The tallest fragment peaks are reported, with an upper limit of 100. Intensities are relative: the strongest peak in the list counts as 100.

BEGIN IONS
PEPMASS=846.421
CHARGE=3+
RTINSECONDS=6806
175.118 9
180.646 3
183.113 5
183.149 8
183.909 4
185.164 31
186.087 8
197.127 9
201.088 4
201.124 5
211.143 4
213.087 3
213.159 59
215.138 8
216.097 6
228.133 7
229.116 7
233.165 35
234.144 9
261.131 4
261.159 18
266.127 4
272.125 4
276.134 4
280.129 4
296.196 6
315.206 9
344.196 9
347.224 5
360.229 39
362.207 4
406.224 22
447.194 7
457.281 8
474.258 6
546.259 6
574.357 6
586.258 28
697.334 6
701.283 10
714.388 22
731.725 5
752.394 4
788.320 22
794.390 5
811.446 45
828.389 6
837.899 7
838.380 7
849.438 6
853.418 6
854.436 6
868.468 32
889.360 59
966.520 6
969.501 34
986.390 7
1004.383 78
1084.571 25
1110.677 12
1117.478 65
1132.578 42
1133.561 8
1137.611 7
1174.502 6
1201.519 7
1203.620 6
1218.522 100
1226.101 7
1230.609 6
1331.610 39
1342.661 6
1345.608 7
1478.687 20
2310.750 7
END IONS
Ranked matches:
1) ADLM(+15.99)VLM(+15.99)TDVNGIYTGPPGQIGSR (probable)
PTMs: oxidation on M4 and oxidation on M7; Elemental formula: C108H177N29O37S2; Matched intensity: 28%; Bonds covered: 8 of 23; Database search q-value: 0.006; Protein match: Delta-1-pyrroline-5-carboxylate synthase (MEDL_37784, A0A8S3T1Z1); Location: 279-302; Taxon: Mytilus edulis; Precursor neutral mass: 2536.241 Da; Order taken from the database: A1-M4, L6-I13, P18-S23
Ion assignments: y1 (175.118), y8^2 (406.224), b4 (447.194), b5 (546.259), y7 (714.388), y8 (811.446), y9 (868.468), y10 (969.501), y11 (1132.578), b11-17 (1218.522)

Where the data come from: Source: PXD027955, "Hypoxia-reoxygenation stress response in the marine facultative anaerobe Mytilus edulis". Organism(s): Mytilus edulis. Sample details: material: digestive gland mitochondria; extract: phosphoprotein enrichment; treatment: normoxic control. Proteolytic enzyme: trypsin. Measurements were performed with Q Exactive as the instrument.